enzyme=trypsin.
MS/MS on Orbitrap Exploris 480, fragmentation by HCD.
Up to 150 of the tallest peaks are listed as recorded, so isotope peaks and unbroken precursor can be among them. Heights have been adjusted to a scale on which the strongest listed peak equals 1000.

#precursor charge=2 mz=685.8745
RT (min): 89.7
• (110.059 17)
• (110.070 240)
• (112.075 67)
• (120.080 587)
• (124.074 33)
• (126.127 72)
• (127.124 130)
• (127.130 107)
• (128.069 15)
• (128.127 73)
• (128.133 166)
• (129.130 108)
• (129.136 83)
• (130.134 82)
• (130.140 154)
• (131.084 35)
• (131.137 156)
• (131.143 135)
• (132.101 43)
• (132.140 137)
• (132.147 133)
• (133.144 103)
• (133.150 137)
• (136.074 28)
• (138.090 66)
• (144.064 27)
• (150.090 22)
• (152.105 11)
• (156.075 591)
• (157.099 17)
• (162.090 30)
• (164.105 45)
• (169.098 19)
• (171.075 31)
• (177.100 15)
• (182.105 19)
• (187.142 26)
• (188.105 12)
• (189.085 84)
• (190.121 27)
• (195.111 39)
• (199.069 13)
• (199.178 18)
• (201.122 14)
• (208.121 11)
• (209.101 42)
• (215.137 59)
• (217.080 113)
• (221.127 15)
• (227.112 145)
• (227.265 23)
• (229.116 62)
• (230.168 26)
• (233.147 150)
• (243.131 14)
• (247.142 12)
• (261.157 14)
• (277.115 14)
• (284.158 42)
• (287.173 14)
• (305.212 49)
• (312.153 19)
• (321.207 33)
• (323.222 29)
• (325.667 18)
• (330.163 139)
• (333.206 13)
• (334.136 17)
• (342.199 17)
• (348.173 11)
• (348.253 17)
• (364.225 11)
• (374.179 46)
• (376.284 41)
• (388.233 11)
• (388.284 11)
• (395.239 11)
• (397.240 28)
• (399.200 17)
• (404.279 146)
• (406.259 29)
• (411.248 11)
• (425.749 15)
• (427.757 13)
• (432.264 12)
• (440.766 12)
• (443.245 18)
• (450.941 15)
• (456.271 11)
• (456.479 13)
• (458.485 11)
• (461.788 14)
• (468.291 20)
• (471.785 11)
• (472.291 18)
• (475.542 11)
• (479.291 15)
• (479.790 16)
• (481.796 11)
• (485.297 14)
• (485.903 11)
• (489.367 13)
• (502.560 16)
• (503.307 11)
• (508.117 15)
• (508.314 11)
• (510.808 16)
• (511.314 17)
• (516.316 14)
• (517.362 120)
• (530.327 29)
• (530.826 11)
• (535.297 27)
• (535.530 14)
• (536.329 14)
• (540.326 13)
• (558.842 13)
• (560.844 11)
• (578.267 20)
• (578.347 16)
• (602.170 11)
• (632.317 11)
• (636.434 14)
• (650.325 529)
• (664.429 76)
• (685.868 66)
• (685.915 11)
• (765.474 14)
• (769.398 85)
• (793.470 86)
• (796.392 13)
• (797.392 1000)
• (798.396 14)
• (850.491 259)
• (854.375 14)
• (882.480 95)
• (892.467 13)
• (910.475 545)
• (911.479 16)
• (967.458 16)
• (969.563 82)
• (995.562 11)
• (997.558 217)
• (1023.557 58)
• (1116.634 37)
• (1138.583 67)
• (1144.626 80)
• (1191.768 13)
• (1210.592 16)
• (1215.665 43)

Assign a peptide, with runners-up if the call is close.
[+304.2071]-TEDFIIDTL [very strong]

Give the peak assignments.
b4 797.39
immonium F 120.08
b5 910.48
b3 650.33
reporter 128.13
reporter 131.14
reporter 130.14
y2 233.15
y3-H2O 330.16
reporter 133.15
reporter 132.14
reporter 131.14
reporter 132.15
reporter 127.12
internal DT 217.08
reporter 129.13
reporter 127.13
reporter 133.14
a5 882.48
a4 769.40
internal DT-CO 189.09
reporter 129.14
reporter 130.13
reporter 128.13
reporter 126.13
b7 1138.58
parent++ 685.87
internal ID 229.12
y2-H2O 215.14
b6 1023.56
cleaved tag 305.21
b1 406.26
b2 535.30
y4-H2O 443.25
internal IID 342.20
b5 iso1 911.48
b4 iso1 798.40
internal FI 261.16
internal ID-CO 201.12
b5-H2O 892.47
internal DT-H2O 199.07
a6 995.56
y3 348.17
b3-H2O 632.32

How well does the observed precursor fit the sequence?
Compared with the calculated m/z (685.8724), the error amounts to +3.1 ppm.

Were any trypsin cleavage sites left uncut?
Zero missed sites.

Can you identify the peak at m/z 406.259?
m/z 406.259 represents b1, namely the first residue (T), charge 1+.

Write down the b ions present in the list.
b1, b2, b3, b4, b5, b6 and b7.